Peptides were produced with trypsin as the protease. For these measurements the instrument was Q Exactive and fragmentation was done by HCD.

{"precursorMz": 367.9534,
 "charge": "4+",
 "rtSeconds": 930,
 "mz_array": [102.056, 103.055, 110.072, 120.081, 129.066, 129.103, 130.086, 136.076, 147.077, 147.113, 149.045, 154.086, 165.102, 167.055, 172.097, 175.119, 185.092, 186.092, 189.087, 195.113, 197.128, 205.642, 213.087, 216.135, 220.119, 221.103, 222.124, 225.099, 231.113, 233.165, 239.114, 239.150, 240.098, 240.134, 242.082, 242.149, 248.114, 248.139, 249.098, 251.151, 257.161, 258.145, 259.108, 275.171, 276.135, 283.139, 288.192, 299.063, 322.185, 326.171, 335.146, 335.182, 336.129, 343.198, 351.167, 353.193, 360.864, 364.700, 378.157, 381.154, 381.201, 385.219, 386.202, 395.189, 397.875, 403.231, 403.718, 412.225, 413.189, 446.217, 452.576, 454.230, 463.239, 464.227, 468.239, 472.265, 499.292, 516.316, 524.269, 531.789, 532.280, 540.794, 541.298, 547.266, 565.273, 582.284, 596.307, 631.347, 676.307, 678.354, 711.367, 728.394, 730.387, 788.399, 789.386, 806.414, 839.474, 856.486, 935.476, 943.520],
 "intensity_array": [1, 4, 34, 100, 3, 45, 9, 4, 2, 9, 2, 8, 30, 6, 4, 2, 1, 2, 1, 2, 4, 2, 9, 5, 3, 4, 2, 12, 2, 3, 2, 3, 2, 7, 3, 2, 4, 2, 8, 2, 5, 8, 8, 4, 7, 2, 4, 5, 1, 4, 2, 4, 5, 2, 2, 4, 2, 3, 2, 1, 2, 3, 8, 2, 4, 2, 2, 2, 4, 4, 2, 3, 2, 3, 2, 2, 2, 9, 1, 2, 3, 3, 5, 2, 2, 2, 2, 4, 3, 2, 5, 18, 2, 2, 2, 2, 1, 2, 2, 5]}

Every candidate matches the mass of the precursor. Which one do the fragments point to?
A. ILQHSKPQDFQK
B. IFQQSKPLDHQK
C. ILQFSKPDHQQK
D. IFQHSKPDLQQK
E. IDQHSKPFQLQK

Candidate D. How many b and y ions match? 4 for A, 7 for B, 5 for C, 14 for D and 7 for E.

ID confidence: 0.99
Peaks accounted for: 120.08 = immonium F | 129.10 = y(1)-H2O | 110.07 = immonium H | 728.39 = y(6) | 225.10 = internal HS | 147.11 = y(1) | 516.32 = y(4) | 213.09 = internal PD | 130.09 = y(1)-NH3 | 386.20 = y(3)-NH3 | 258.15 = y(2)-NH3 | 276.14 = internal FQ | 257.16 = y(2)-H2O | 216.14 = internal SK | 711.37 = y(6)-NH3 | 943.52 = y(8) | 335.18 = internal HSK-H2O | 631.35 = y(5) | 275.17 = y(2) | 326.17 = internal PDL | 353.19 = internal HSK | 532.28 = y(9)-NH3++ | 454.23 = internal PDLQ | 233.17 = a(2) | 385.22 = y(3)-H2O | 540.79 = y(9)++ | 364.70 = y(6)++ | 856.49 = y(7) | 582.28 = internal PDLQQ | 468.24 = b(8)-H2O++ | 531.79 = y(9)-H2O++ | 403.23 = y(3) | 596.31 = y(10)-NH3++ | 242.15 = internal LQ | 452.58 = y(11)+++ | 248.14 = internal FQ-CO | 499.29 = y(4)-NH3 | 360.86 = y(9)+++ | 472.27 = y(8)++ | 678.35 = y(11)++ | 935.48 = b(8)-H2O | 185.09 = internal PD-CO | 839.47 = y(7)-NH3